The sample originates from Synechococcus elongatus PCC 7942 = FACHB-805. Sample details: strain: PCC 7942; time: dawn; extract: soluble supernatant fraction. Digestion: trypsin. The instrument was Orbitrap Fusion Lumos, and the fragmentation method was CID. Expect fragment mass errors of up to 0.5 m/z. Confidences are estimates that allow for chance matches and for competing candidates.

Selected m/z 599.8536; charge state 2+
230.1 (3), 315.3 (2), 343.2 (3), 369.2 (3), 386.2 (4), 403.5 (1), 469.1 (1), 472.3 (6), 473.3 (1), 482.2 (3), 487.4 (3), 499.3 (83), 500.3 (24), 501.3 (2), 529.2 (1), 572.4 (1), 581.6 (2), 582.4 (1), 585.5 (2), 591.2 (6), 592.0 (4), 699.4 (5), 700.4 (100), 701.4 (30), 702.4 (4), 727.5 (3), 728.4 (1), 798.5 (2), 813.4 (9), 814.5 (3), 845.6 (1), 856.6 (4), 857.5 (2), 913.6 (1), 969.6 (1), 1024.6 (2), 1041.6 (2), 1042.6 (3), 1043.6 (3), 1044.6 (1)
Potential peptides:
1. (tmt)-IEIDIPNR 99%
Theoretical neutral mass: 1197.6920 Da
Backbone bonds with an ion: 5 of 7
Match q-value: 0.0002
Species: Synechococcus elongatus
Explained peaks: [(386.2, "y3"), (499.3, "y4"), (727.5, "y6"), (856.6, "y7"), (343.2, "b1"), (472.3, "b2"), (700.4, "b4"), (813.4, "b5"), (1024.6, "b7"), (369.2, "y3-17"), (482.2, "y4-17"), (473.3, "b2 iso1"), (500.3, "y4 iso1"), (701.4, "b4 iso1"), (728.4, "y6 iso1"), (814.5, "b5 iso1"), (857.5, "y7 iso1")]